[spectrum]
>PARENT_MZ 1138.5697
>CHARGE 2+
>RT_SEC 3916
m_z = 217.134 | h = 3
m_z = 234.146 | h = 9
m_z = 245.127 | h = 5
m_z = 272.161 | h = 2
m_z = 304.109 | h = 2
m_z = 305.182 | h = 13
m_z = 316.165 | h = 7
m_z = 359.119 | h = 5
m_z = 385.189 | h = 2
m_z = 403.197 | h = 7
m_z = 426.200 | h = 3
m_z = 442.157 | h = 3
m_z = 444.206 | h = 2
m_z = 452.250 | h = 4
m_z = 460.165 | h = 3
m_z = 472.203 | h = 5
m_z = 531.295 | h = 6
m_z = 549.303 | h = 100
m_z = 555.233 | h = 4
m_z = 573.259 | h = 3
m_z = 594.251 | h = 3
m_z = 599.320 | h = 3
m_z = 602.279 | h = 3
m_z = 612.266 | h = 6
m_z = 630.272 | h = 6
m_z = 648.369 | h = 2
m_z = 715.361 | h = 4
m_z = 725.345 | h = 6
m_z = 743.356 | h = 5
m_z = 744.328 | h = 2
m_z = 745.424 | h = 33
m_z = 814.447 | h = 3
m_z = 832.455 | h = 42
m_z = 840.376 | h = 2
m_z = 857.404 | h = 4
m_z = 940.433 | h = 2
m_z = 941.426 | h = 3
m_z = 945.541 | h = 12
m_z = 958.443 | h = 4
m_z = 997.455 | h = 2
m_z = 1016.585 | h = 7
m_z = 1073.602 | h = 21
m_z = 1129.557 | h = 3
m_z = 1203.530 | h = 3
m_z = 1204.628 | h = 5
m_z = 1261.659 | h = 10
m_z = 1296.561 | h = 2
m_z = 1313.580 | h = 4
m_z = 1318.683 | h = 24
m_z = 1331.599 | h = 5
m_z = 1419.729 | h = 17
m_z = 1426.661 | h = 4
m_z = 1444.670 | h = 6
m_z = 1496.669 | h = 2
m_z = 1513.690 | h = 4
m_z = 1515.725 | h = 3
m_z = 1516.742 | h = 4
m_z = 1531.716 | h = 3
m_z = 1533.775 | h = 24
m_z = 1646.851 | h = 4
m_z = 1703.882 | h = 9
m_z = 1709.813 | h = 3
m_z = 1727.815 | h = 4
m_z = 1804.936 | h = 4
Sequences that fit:
* IGEGDTGLNTGGMGAISPVPFASK (confident, 99%)
Mods: none
Chemical formula: C98H158N26O34S
Precursor mass error: +4.1 ppm
Matched intensity: 95%
Cleavages seen: 18 of 23
Neutral mass: 2275.125 Da
Assignments: 217.134 [int(PF-CO)], 234.146 [y2], 245.127 [int(PF)], 272.161 [a3], 305.182 [y3], 316.165 [int(PFA)], 359.119 [int(GEGD)], 403.197 [int(PFAS)], 444.206 [a5], 452.250 [y4], 472.203 [b5], 531.295 [y5-H2O], 549.303 [y5], 555.233 [b6-H2O], 573.259 [b6], 599.320 [int(PVPFAS)], 602.279 [a7], 612.266 [b7-H2O], 630.272 [b7], 648.369 [y6], 715.361 [a8], 725.345 [b8-H2O], 743.356 [b8], 745.424 [y7], 814.447 [y8-H2O], 832.455 [y8], 840.376 [b9-NH3], 857.404 [b9], 940.433 [b10-H2O], 941.426 [b10-NH3], 945.541 [y9], 958.443 [b10], 997.455 [b11-H2O], 1016.585 [y10], 1073.602 [y11], 1129.557 [precursor-H2O++], 1203.530 [b13], 1204.628 [y12], 1261.659 [y13], 1313.580 [b15-H2O], 1318.683 [y14], 1331.599 [b15], 1419.729 [y15], 1426.661 [b16-H2O], 1444.670 [b16], 1513.690 [b17-H2O], 1516.742 [y16-NH3], 1531.716 [b17], 1533.775 [y16], 1646.851 [y17], 1703.882 [y18], 1709.813 [b19-H2O], 1727.815 [b19], 1804.936 [y19]

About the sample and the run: Source species: Maribacter sp. MAR_2009_72. The sample: strain: MAR_2009_72 (DSM 29384); material: cells; medium: HaHa_100V with 0.3 g/L casamino acids; treatment: galactose; dose: 2 g/L; time: harvest at OD600 0.25. Protease for the digest: trypsin. Acquired on Q Exactive HF with HCD.